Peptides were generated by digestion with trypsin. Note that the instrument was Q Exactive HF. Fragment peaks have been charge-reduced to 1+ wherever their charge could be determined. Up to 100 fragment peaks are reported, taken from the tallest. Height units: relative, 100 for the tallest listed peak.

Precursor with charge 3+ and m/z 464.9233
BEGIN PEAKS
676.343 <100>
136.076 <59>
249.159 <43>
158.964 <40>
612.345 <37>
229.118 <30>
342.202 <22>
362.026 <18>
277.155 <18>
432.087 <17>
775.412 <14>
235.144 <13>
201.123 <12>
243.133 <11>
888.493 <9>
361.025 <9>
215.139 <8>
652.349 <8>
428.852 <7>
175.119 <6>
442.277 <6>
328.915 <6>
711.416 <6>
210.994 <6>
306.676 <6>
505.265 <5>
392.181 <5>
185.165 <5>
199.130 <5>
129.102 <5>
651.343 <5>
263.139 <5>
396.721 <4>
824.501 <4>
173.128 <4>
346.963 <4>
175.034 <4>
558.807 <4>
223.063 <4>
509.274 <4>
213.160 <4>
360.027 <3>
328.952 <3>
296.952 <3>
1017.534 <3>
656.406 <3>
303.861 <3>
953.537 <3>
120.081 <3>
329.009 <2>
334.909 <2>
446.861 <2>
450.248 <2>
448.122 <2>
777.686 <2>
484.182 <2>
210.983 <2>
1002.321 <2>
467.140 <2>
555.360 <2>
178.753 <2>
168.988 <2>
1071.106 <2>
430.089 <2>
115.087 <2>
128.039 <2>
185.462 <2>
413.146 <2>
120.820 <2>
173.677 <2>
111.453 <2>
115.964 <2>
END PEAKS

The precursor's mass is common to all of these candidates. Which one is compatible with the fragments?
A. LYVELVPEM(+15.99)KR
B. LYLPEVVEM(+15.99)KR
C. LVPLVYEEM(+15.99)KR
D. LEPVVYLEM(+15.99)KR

Chosen: A (LYVELVPEM(+15.99)KR). Matched b and y ions per candidate: 10 for A, 4 for B, 3 for C and 3 for D.

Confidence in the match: near certain, 99%
Labelled peaks: imm Y (136.076) | y1 (175.119) | LV-CO internal (185.165) | VE-CO internal (201.123) | LV internal (213.160) | EL-CO internal (215.139) | VE internal (229.118) | YV-CO internal (235.144) | EL internal (243.133) | a2 (249.159) | YV internal (263.139) | b2 (277.155) | VEL internal (342.202) | YVE internal (392.181) | y3 (450.248) | b4 (505.265) | y8²⁺ (509.274) | y9²⁺ (558.807) | y5-CH4SO (612.345) | y5 (676.343) | y6-CH4SO (711.416) | y6 (775.412) | y7-CH4SO (824.501) | y7 (888.493) | y8-CH4SO (953.537) | y8 (1017.534)